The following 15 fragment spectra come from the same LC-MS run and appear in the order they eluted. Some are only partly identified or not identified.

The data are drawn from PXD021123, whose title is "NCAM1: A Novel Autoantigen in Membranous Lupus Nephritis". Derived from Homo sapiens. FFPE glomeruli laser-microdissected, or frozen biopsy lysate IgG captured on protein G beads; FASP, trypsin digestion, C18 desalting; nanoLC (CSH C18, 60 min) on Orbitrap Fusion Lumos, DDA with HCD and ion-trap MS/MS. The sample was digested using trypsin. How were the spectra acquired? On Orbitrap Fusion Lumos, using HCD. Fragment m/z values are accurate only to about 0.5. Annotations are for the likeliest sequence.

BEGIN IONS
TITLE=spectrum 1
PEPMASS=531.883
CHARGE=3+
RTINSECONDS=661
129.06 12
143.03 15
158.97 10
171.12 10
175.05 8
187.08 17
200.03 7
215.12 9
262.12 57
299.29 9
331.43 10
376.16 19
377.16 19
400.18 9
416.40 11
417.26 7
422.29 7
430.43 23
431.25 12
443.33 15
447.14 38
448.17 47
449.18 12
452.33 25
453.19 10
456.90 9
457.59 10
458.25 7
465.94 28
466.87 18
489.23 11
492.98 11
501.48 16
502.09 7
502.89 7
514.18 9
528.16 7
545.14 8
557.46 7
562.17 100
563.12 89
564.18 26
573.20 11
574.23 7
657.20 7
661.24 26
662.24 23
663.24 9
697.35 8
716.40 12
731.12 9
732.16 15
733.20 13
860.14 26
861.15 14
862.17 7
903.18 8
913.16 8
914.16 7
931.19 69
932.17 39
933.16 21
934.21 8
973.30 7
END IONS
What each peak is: none
Call: none found
Measured neutral mass: 1592.627 Da

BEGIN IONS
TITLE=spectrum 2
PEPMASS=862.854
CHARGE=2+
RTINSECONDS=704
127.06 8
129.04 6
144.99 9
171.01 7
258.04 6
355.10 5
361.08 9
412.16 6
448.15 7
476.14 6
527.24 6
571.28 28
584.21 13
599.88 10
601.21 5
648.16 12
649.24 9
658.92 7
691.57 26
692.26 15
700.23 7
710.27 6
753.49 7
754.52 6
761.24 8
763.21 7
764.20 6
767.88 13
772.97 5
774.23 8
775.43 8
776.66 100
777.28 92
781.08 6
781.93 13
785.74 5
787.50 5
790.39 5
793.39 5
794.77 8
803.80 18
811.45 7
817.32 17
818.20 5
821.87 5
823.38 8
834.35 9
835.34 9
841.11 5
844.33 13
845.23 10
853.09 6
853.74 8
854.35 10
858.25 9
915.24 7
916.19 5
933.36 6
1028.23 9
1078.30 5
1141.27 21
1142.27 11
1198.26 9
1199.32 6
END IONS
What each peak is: y16 2+ at 776.66, y11 2+ at 571.28, y14 2+ at 691.57, y11 at 1141.27, y16-H2O 2+ at 767.88, b7 at 584.21, y6 at 648.16, y11 M+1 at 1142.27, y12 2+ at 599.88, y12 at 1198.26, y8 at 858.25, y3 at 361.08, y17 2+ at 834.35, a2 at 144.99, y10 at 1028.23, y7 at 761.24, parent-H2O 2+ at 853.74, y9 at 915.24, a5 at 412.16, y4 at 476.14, b6 at 527.24, y12 M+1 at 1199.32, a3 at 258.04
Call: GDP[Oxidation]GPSGP[Oxidation]P[Oxidation]GPP[Oxidation]GDDGER (0.70)
Measured neutral mass: 1723.693 Da

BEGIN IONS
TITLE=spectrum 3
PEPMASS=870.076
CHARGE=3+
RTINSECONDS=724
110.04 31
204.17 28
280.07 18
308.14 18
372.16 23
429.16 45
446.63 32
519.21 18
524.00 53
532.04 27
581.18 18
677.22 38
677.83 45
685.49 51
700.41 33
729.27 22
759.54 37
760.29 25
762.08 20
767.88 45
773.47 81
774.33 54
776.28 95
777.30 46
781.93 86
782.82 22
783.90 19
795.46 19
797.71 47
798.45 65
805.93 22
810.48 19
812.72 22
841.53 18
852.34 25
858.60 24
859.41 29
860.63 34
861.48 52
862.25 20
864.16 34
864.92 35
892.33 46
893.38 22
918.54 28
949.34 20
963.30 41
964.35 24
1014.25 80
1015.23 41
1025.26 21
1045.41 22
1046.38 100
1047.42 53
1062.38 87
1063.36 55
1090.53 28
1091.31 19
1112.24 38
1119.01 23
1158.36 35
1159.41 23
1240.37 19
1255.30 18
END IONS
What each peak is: y12 at 1046.38, b17 2+ at 781.93, b11 at 1014.25, y18 2+ at 797.71, y10 at 892.33, y5 at 429.16, y15 2+ at 677.83, b11 M+1 at 1015.23, y25 2+ at 1112.24, parent-H2O 3+ at 864.16, y10 2+ at 446.63, imm H at 110.04, b24 2+ at 1090.53, y21 2+ at 918.54, b19 2+ at 858.60, b25 2+ at 1119.01, y4 at 372.16, y10 M+1 at 893.38, y27 3+ at 812.72, y11 at 949.34, y14 at 1240.37, b14 at 1255.30
Call: GDRGENGSP[Oxidation]GAP[Oxidation]GAP[Oxidation]GHPGPP[Oxidation]GPVGPAGK (0.60) / GDRGENGSP[Oxidation]GAP[Oxidation]GAPGHP[Oxidation]GPP[Oxidation]GPVGPAGK (0.05)
Same sequence; the site is what is uncertain.
Measured neutral mass: 2607.206 Da

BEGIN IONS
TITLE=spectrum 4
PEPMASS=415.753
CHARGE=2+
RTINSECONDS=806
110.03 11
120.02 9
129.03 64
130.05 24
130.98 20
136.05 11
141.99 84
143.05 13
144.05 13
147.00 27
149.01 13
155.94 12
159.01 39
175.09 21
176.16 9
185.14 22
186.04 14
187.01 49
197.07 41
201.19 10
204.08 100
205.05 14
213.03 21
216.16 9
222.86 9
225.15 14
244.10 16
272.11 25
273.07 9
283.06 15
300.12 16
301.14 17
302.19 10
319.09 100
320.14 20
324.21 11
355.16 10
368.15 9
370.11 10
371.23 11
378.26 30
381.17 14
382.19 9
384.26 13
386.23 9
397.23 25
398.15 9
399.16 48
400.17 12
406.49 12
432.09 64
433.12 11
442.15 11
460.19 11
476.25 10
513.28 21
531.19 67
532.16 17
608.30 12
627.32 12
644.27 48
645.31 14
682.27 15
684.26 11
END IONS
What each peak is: y5 at 531.19, y1-H2O at 129.03, b2 at 187.01, y6 at 644.27, a2 at 159.01, y1 at 147.00, a3 at 272.11, y5 M+1 at 532.16, b3 at 300.12, y6 M+1 at 645.31, b4 at 371.23, b7 at 684.26, y4 at 460.19
Call: EGLAIVTK (0.35) / GELAIVTK (0.15)
Two adjacent residues could be the other way round.
Measured neutral mass: 829.491 Da

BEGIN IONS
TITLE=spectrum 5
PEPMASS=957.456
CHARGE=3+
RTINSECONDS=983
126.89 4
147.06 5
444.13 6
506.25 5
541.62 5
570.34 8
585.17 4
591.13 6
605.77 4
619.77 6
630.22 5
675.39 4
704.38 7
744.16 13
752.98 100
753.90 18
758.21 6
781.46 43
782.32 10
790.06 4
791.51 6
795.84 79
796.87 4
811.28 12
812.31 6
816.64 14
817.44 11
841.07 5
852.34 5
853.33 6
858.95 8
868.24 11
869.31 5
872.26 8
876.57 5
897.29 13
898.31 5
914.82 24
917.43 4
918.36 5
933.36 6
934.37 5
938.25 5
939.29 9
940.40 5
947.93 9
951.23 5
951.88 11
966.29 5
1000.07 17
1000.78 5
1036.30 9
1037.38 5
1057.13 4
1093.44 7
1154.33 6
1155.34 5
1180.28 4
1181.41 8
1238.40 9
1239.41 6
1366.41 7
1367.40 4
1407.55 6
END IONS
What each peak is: y17 2+ at 752.98, y18 2+ at 781.46, y31 3+ at 914.82, y19 2+ at 816.64, y17-NH3 2+ or y17-H2O 2+ at 744.16, y8 at 811.28, y9 at 868.24, y11 or y24 2+ at 1036.30, b14 at 1238.40, y10 at 939.29, b13 2+ at 570.34, y12 at 1093.44, b16 at 1366.41, y16 2+ at 704.38, y16 at 1407.55, b14 M+1 at 1239.41, y8 M+1 at 812.31, b12 2+ at 541.62, y9 M+1 at 869.31, y10 M+1 at 940.40, y1 at 147.06, b23 2+ at 966.29, b16 M+1 at 1367.40, y6 at 585.17, y13 at 1180.28
Call: GAP[Oxidation]GEKGEGGP[Oxidation]P[Oxidation]GVAGPP[Oxidation]GGSGPAGP[Oxidation]P[Oxidation]GPQGVK (0.25) / GAP[Oxidation]GEKGEGGP[Oxidation]P[Oxidation]GVAGPP[Oxidation]GGSGP[Oxidation]AGPP[Oxidation]GPQGVK (0.05) / GAP[Oxidation]GEKGEGGP[Oxidation]P[Oxidation]GVAGPP[Oxidation]GGSGPAGPP[Oxidation]GP[Oxidation]QGVK (0.05)
Same sequence; the site is what is uncertain.
Measured neutral mass: 2869.346 Da

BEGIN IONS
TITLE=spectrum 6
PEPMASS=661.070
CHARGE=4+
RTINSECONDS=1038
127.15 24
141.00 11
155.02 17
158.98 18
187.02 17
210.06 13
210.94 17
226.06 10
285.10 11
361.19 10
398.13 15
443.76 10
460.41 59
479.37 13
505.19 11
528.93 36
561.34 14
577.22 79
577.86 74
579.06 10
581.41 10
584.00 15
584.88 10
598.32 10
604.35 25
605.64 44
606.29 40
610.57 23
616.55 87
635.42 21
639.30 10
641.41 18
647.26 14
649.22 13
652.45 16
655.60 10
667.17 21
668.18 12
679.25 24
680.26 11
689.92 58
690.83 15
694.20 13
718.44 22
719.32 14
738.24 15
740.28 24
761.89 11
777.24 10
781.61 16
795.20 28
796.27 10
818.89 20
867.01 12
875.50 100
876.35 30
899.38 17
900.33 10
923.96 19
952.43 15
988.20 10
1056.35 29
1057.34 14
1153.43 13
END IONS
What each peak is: none
Call: unknown
Measured neutral mass: 2640.251 Da

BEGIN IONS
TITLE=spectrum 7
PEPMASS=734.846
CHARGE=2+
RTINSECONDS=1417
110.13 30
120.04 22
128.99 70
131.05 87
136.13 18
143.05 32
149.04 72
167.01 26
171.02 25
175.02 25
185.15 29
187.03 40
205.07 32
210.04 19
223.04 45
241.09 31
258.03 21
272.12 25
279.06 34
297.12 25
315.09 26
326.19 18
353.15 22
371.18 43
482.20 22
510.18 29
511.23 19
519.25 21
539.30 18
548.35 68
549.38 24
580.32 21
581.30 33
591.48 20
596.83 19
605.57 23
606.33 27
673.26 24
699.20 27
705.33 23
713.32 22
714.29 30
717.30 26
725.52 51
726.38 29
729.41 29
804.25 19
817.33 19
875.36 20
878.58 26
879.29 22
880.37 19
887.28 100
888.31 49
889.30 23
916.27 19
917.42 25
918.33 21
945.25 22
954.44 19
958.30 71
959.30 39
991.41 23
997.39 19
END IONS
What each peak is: y8 at 887.28, y9 at 958.30, y10 2+ at 548.35, parent-H2O 2+ at 725.52, y8 M+1 at 888.31, y3 at 371.18, y9 M+1 at 959.30, b5 at 581.30, imm H at 110.13, b4 at 510.18, y2 at 272.12, y1 at 175.02, a4 or y4-H2O at 482.20, y3-H2O at 353.15, b2 at 258.03
Call: AWDHAGGLC[Carbamidomethyl]EVPR isolated at M+1 (0.99)
Cleavages seen: 7 of 12; Measured neutral mass: 1467.677 Da (M+1 peak); Residues the ladder does not order: A1-W2, G6-E10

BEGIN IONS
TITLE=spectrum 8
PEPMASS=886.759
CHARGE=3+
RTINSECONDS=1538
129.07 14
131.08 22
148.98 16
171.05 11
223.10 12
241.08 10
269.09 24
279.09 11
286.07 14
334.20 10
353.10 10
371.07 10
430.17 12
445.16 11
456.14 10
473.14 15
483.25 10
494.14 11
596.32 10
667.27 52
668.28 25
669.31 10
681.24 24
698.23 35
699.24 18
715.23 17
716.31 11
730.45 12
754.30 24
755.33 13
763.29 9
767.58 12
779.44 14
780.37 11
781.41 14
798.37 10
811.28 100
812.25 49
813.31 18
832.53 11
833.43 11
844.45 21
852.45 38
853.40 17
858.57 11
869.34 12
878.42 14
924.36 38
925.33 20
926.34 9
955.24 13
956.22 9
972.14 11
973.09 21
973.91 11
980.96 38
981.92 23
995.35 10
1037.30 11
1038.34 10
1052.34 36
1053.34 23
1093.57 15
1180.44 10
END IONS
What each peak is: y9 or b9 at 811.28, y7 at 667.27, y19 2+ at 852.45, y22 2+ at 980.96, y12 at 1052.34, b8 at 698.23, y7 M+1 at 668.28, y8 at 754.30, b8-NH3 at 681.24, y12 M+1 at 1053.34, b8 M+1 at 699.24, b5 at 473.14, y25 2+ at 1093.57, y8 M+1 at 755.33, y17 2+ at 767.58, a5 at 445.16, b19 2+ at 832.53, y13 at 1180.44, y11 at 995.35, b5-NH3 at 456.14, y7 2+ at 334.20
Call: GFPGNPGAP[Oxidation]GSP[Oxidation]GPAGQQGAIGSP[Oxidation]GPAGPR (0.35)
Measured neutral mass: 2657.255 Da

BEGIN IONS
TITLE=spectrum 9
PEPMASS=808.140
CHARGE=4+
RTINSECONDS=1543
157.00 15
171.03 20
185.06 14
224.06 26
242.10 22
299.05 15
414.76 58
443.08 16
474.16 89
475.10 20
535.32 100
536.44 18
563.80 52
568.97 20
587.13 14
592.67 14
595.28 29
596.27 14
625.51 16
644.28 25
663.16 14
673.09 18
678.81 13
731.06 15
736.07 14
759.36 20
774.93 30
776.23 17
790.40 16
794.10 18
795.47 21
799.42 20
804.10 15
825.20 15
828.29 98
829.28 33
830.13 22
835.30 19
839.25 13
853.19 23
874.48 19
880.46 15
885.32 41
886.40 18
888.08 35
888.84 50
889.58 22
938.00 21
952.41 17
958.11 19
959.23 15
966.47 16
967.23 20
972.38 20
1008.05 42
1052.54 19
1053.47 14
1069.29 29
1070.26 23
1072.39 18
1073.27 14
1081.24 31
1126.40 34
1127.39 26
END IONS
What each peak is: y11 2+ at 535.32, y8 at 828.29, y4 at 474.16, y8 2+ at 414.76, y12 2+ at 563.80, b20 2+ at 888.84, b23-H2O 2+ at 1008.05, y9 at 885.32, y12 at 1126.40, y8 M+1 at 829.28, b25 2+ at 1081.24, b17 2+ at 774.93, y11 or y24 2+ at 1069.29, y12 M+1 at 1127.39, b3-H2O at 224.06, y6 at 644.28, b3 at 242.10, b21 2+ at 938.00, y4 M+1 at 475.10, y10 at 972.38, b24 2+ at 1052.54, y9 M+1 at 886.40, b9-H2O at 776.23, b22 2+ at 966.47, y9 2+ at 443.08, y1-H2O at 157.00, b4 at 299.05, y5 at 587.13
Call: GPSGP[Oxidation]P[Oxidation]GPDGNKGEP[Oxidation]GVVGAVGTAGPSGPSGLP[Oxidation]GER (0.15) / GPSGPP[Oxidation]GP[Oxidation]DGNKGEP[Oxidation]GVVGAVGTAGPSGPSGLP[Oxidation]GER (0.15)
Same sequence; the site is what is uncertain.
Measured neutral mass: 3228.531 Da

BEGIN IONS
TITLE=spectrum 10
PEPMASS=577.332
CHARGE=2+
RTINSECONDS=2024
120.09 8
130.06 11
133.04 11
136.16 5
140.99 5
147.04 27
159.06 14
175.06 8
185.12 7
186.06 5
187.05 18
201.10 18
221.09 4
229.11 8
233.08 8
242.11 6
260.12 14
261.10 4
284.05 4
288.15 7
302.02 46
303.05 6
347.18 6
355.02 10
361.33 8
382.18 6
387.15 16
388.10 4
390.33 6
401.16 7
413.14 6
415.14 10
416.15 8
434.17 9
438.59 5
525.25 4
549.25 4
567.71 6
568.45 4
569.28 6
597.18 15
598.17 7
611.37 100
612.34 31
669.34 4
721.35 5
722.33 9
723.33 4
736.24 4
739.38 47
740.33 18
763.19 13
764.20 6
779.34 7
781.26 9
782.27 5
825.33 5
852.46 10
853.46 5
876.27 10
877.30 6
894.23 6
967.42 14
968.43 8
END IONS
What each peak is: y5 at 611.37, y6 at 739.38, b3 at 302.02, y5 M+1 at 612.34, y6 M+1 at 740.33, b2 at 187.05, a4 at 387.15, a2 at 159.06, y8 at 967.42, b4 at 415.14, y7 at 852.46, y6-NH3 at 722.33, y1 at 175.06, y8 M+1 at 968.43, y2 at 288.15, y3 at 401.16, y7 M+1 at 853.46, b5-H2O at 525.25, y6-NH3 M+1 at 723.33, b3-H2O at 284.05, b7-NH3 at 736.24
Call: GEDIQPLLIR (0.99)
Cleavages seen: 7 of 9; Measured neutral mass: 1152.649 Da; Residues the ladder does not order: G1-E2, P6-L7

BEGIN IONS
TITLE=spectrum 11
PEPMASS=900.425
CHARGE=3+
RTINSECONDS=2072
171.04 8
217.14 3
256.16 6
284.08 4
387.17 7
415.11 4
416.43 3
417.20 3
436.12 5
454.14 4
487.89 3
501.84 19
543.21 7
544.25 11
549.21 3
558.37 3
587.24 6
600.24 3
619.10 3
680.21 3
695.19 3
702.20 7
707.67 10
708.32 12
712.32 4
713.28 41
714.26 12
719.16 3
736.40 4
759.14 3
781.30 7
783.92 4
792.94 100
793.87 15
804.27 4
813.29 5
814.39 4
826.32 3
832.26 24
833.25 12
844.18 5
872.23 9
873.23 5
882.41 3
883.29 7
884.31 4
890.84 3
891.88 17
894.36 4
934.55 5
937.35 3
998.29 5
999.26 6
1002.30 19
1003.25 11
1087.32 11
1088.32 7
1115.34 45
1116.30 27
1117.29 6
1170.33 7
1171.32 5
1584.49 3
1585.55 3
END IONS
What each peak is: none
Call: no confident match
Measured neutral mass: 2698.253 Da

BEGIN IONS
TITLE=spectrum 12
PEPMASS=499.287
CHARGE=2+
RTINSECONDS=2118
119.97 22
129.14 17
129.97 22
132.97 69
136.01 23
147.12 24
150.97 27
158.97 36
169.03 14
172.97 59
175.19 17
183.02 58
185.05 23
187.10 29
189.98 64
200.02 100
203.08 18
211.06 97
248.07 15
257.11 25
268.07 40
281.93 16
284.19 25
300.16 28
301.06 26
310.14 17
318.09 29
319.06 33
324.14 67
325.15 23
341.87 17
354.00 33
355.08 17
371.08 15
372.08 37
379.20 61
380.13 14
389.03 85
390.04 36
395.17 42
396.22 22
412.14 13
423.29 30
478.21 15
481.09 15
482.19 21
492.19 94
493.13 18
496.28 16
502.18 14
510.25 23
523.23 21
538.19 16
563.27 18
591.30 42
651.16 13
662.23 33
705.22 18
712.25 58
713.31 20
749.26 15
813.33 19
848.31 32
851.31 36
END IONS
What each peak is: y4 at 389.03, y1 at 132.97, y2 at 189.98, y7 at 712.25, b6-H2O at 591.30, b3-H2O at 268.07, a2 at 158.97, y3 at 318.09, b2 at 187.10, y7 M+1 at 713.31, b5 at 496.28, b5-H2O at 478.21, y4-H2O at 371.08, y5 at 502.18, b2-H2O at 169.03
Call: VSVPLIAQGN (0.99)
Cleavages seen: 7 of 9; Measured neutral mass: 996.559 Da; Peptide ends: one end was not made by the enzyme; Residues the ladder does not order: V1-S2, P4-L5

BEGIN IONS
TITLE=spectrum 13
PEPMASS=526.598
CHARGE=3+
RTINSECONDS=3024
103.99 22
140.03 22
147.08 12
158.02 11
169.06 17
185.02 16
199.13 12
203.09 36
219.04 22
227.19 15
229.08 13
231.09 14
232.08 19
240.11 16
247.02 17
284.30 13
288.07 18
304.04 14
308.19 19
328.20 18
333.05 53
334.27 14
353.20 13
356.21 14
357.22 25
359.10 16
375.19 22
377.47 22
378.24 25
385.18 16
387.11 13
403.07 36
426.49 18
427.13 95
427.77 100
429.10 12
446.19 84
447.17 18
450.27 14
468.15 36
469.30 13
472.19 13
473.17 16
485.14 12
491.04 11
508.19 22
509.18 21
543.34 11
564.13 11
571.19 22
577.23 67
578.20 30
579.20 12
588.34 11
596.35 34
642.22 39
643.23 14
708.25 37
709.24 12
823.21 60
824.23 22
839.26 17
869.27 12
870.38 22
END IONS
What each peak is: y4 at 446.19, y5 at 577.23, y7 at 823.21, y3 at 333.05, b7 at 642.22, y6 at 708.25, b4 at 403.07, y5 M+1 at 578.20, b8 2+ at 378.24, imm M at 103.99, y7 M+1 at 824.23, b6 at 571.19, b9 at 870.38, a2 at 219.04, y2 at 232.08, y4 M+1 at 447.17, b2 at 247.02, b7 M+1 at 643.23, b3 at 304.04, a5 at 472.19, y6 M+1 at 709.24, y1-NH3 at 158.02, y11 2+ at 588.34
Call: M[Oxidation]VGVPAALDMMLTGR (0.65) / MVGVP[Oxidation]AALDMMLTGR (0.10)
Same sequence; the site is what is uncertain.
Measured neutral mass: 1576.772 Da

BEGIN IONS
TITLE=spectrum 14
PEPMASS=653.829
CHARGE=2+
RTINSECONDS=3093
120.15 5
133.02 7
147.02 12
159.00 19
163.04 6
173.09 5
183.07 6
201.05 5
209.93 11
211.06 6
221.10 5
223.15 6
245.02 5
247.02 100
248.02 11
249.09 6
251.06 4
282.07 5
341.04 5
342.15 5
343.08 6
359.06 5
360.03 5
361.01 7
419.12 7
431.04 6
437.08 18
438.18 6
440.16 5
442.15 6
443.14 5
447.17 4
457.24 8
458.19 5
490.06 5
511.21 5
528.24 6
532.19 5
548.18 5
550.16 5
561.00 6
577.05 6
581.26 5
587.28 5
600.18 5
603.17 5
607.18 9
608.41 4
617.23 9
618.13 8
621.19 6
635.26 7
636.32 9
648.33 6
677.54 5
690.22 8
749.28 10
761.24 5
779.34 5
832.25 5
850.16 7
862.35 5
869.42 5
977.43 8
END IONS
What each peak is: y2 at 247.02, imm W at 159.00, b3 at 437.08, y4 at 457.24, b6-H2O at 690.22, b3-H2O at 419.12, y5 at 528.24, b3 M+1 at 438.18, b5 at 621.19, b7 at 779.34, y3 at 360.03, b7-H2O at 761.24, b4 at 550.16, b4-H2O at 532.19, b5-H2O at 603.17, b8-H2O at 832.25, y6-H2O at 581.26, b2 at 251.06
Call: SYWLASAAPLPM (0.99)
Cleavages seen: 8 of 11; Measured neutral mass: 1305.643 Da; Peptide ends: one end was not made by the enzyme; Residues the ladder does not order: S1-Y2, S6-A7, P11-M12

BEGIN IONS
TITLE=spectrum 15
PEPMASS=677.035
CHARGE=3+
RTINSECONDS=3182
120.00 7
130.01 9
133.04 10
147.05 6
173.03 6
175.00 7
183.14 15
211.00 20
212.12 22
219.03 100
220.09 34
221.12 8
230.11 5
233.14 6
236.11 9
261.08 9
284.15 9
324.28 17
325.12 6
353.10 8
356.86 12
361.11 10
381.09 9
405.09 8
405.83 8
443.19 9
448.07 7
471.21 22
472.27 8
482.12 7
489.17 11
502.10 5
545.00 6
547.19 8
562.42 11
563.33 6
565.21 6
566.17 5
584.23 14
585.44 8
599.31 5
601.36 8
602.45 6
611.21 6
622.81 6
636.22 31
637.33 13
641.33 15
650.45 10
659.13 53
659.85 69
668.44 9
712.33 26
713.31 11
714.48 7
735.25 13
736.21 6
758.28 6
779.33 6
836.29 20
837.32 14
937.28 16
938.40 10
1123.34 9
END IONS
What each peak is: y11 2+ at 659.13, y5 at 636.22, b6 at 712.33, b4 at 471.21, b2 at 211.00, y7 at 836.29, b3 at 324.28, y8 at 937.28, a2 at 183.14, b5 at 584.23, y6 at 735.25, y5 M+1 at 637.33, b6 2+ at 356.86, b6 M+1 at 713.31, y9 2+ at 562.42, y4 at 489.17, y8 M+1 at 938.40, y11-H2O 2+ at 650.45, y3 at 361.11, y9 at 1123.34, a4 at 443.19, b9 2+ at 547.19, b4 M+1 at 472.27, y1 at 175.00, imm F at 120.00, y6 M+1 at 736.21, y10 2+ at 611.21
Call: PIIFLQPPWTTVFQGER (0.99)
Cleavages seen: 14 of 16; Measured neutral mass: 2028.083 Da; Residues the ladder does not order: P1-I2, G15-E16